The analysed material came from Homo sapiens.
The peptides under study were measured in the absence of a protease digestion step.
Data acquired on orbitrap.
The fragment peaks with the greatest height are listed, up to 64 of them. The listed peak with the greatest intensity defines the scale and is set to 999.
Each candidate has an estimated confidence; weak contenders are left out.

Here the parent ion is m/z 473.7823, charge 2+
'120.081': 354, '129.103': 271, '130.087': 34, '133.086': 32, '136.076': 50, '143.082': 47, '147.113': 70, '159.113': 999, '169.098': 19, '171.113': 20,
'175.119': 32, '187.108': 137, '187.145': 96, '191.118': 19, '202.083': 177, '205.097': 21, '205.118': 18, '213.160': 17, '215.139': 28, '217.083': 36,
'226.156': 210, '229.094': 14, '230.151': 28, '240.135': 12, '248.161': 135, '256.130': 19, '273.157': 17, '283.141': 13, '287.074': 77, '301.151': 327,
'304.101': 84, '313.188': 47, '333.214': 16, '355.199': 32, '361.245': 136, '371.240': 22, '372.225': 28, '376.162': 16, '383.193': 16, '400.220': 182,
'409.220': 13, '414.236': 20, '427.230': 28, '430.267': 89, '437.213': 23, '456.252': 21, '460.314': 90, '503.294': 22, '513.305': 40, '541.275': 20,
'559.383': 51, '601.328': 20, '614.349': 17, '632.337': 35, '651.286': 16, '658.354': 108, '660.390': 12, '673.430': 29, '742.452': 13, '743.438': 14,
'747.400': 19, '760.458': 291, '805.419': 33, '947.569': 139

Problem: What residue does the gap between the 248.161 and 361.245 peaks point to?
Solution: That is a gap of 113.084, so it matches leucine or isoleucine (L/I) (residue mass 113.084).

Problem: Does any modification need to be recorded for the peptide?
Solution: The answer is no.

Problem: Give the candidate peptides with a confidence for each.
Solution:
1. SVSNVVITK (0.99)

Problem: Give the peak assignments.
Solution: 129.103 y1-H2O+; 130.087 y1-NH3+; 147.113 y1+; 159.113 a2+; 169.098 b2-H2O+; 187.108 b2+; 187.145 int(IT-CO); 202.083 int(SN); 213.160 int(VI); 215.139 int(IT); 230.151 y2-H2O+; 248.161 y2+; 256.130 b3-H2O+; 283.141 int(VSN-H2O); 301.151 int(VSN); 313.188 int(NVV); 361.245 y3+; 400.220 int(VSNV); 430.267 y8++; 460.314 y4+; 559.383 y5+; 673.430 y6+; 742.452 y7-H2O+; 743.438 y7-NH3+; 760.458 y7+

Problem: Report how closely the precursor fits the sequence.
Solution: We calculate m/z 473.7820, so the error is +0.6 ppm.